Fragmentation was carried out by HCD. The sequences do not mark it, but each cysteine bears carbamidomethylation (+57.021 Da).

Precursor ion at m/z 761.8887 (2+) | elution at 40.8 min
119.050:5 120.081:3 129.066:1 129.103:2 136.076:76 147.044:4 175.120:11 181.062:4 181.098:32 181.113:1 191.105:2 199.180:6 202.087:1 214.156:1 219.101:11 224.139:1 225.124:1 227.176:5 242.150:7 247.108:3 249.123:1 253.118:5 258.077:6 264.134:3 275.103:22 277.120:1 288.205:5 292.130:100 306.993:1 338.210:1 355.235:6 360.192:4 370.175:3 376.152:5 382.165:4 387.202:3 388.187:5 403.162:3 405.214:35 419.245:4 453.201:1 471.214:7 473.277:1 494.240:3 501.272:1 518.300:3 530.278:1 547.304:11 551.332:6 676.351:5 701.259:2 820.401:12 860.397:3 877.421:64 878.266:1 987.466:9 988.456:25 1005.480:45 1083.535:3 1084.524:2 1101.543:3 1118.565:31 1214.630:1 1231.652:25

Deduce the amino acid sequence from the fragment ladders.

The precursor ion (m/z 761.8887, charge 2+) has a neutral mass of 1521.763 Da.

y series, read from the C-terminus, starting from water plus a proton (19.018):
y1 175.120: +156.102 = R
y2 288.205: +113.085 = L/I
y3 419.245: +131.040 = M
y4 547.304: +128.059 = Q
y5 676.351: +129.047 = E
y7 820.401: +144.050 = tentatively G + S, order unknown
y8 877.421: +57.020 = G
y9 1005.480: +128.059 = Q
y10 1118.565: +113.085 = L/I
y11 1231.652: +113.087 = L/I
Delta mass, final y ion to intact peptide (MH+): 291.12 = tentatively Q + Y, order unknown

b series from the N-terminal end, starting value H+ (1.007):
b2 292.130: +291.123 = tentatively Q + Y, order unknown
b3 405.214: +113.084 = L/I
b4 518.300: +113.086 = L/I

Result: (291.123 Da)LLQG(144.050 Da)EQMLR, incomplete where a mass is shown. Any L could be I.

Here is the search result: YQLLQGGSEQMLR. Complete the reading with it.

291.123 Da is YQ, whose residues add up to 291.122.
144.050 Da is GS, whose residues add up to 144.053.
Peptide mass: 1521.761 Da (calculated).

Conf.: 0.99
Fragment annotation: 175.120: y1; 288.205: y2; 419.245: y3; 547.304: y4; 676.351: y5; 820.401: y7; 877.421: y8; 1005.480: y9; 1118.565: y10; 1231.652: y11; 292.130: b2; 405.214: b3; 518.300: b4; 530.278: y4-NH3; 860.397: y8-NH3; 987.466: y9-H2O; 988.456: y9-NH3; 494.240: y9-H2O^2; 1101.543: y10-NH3; 1214.630: y11-NH3; 275.103: b2-NH3; 387.202: b3-H2O; 388.187: b3-NH3; 501.272: b4-NH3; 264.134: a2; 199.180: internal LL-CO; 214.156: internal QL-CO; 227.176: internal LL; 242.150: internal QL; 355.235: internal QLL; 136.076: immonium Y